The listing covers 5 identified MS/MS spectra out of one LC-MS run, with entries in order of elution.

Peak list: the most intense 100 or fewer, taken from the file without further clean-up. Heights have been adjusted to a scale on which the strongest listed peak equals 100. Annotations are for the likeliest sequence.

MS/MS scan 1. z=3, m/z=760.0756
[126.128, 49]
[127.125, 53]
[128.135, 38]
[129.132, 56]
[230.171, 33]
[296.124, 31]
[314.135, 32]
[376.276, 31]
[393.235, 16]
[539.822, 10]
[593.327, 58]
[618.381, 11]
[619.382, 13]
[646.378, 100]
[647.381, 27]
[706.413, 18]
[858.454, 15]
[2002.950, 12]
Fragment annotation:
y1 +K[+229.1629] 376.276
y3 +GC[+57.0215] 593.327
y4 +L 706.413
b1 +[+229.1629]-Y 393.235
b4 +PGV 646.378
b6 +PD 858.454
a4 618.381
internal PDT-H2O 296.124
internal PDT 314.135
cleaved tag 230.171
reporter 126.128
reporter 127.125
reporter 128.135
reporter 129.132
b4 M+1 647.381
Best candidate: [+229.1629]-YPGVPDTAEAITQLGC[+57.0215]K[+229.1629]
Confidence: 90%
Modifications: a TMT 6/10/11-plex tag on the N-terminus, carbamidomethylation on C16 and a TMT 6/10/11-plex tag on K17
Formula: C95[13C]8H166N22[15N]2O31S
Precursor error: -1.4 ppm
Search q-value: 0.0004

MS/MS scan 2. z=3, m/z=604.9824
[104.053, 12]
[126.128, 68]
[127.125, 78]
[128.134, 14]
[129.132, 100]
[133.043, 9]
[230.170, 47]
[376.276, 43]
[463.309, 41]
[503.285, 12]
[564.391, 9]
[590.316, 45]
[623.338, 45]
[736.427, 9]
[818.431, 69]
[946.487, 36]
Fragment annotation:
y1 +K[+229.1629] 376.276
y2 +S 463.309
y3 +C[+57.0215] 623.338
y4 +L 736.427
b2 +[+229.1629]-LC[+57.0215] 503.285
b3 +S 590.316
b5 +ID 818.431
b6 +Q 946.487
imm. M 104.053
imm. C(cam) 133.043
cleaved tag 230.170
reporter 126.128
reporter 127.125
reporter 128.134
reporter 129.132
Best candidate: [+229.1629]-LC[+57.0215]SIDQMLC[+57.0215]SK[+229.1629]
Confidence: 99%
Modifications: a TMT 6/10/11-plex tag on the N-terminus, carbamidomethylation on C2, carbamidomethylation on C9 and a TMT 6/10/11-plex tag on K11
Formula: C70[13C]8H135N17[15N]2O23S3
Precursor error: -5.3 ppm
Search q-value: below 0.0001

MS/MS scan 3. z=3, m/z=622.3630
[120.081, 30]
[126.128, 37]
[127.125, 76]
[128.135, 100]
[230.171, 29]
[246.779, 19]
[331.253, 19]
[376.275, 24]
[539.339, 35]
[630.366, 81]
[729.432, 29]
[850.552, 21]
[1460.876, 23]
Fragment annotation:
y1 +K[+229.1629] 376.275
y2 +Y 539.339
b4 630.366
b5 +V 729.432
cleaved tag 230.171
reporter 126.128
reporter 127.125
reporter 128.135
Best candidate: [+229.1629]-AITDVLQDLQYK[+229.1629]
Confidence: 90%
Modifications: a TMT 6/10/11-plex tag on the N-terminus and a TMT 6/10/11-plex tag on K12
Formula: C79[13C]8H143N17[15N]2O25
Precursor error: -2.1 ppm
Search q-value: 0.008

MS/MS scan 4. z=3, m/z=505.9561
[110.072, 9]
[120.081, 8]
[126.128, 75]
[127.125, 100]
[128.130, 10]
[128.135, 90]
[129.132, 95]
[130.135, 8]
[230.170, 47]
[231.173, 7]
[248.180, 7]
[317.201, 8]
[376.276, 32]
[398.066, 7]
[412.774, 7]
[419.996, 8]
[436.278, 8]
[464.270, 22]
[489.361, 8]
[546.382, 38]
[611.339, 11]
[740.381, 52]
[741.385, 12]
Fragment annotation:
y1 +K[+229.1629] 376.276
y2 +L 489.361
y3 +G 546.382
b1 +[+229.1629]-S 317.201
b2 +F 464.270
b3 +F 611.339
b4 +E 740.381
a2 436.278
imm. F 120.081
cleaved tag 230.170
reporter 126.128
reporter 127.125
reporter 128.130
reporter 128.135
reporter 129.132
reporter 130.135
cleaved tag M+1 231.173
b4 M+1 741.385
Best candidate: [+229.1629]-SFFEMVGLK[+229.1629]
Confidence: 99%
Modifications: a TMT 6/10/11-plex tag on the N-terminus and a TMT 6/10/11-plex tag on K9
Formula: C66[13C]8H116N12[15N]2O17S
Precursor error: -7.1 ppm
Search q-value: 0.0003

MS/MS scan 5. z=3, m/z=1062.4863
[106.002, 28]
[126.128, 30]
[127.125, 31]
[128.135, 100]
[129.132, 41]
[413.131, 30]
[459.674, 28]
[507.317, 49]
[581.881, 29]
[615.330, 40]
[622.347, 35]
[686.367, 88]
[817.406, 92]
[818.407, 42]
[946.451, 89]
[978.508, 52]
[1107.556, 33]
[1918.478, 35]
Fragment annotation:
y2 +MK[+229.1629] 507.317
y3 +D 622.347
y6 +NLE 978.508
y7 +E 1107.556
b5 615.330
b6 +A 686.367
b7 +M 817.406
b8 +E 946.451
reporter 126.128
reporter 127.125
reporter 128.135
reporter 129.132
b7 M+1 818.407
Best candidate: [+229.1629]-AAEGGAMEGEDEEMIESIENLEDMK[+229.1629]
Confidence: 90%
Modifications: a TMT 6/10/11-plex tag on the N-terminus and a TMT 6/10/11-plex tag on K25
Formula: C125[13C]8H215N29[15N]2O52S3
Precursor error: -4.2 ppm
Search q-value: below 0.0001

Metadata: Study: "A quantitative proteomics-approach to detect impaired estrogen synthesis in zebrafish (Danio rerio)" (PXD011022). The sample derives from Danio rerio. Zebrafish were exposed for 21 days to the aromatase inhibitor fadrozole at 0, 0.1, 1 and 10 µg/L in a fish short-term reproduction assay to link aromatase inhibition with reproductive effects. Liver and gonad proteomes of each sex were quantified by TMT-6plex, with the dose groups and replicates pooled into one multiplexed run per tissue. Recorded for this sample: material: testis; time: 21 days exposure. The digestion used trypsin. What were the spectra measured on? Q Exactive.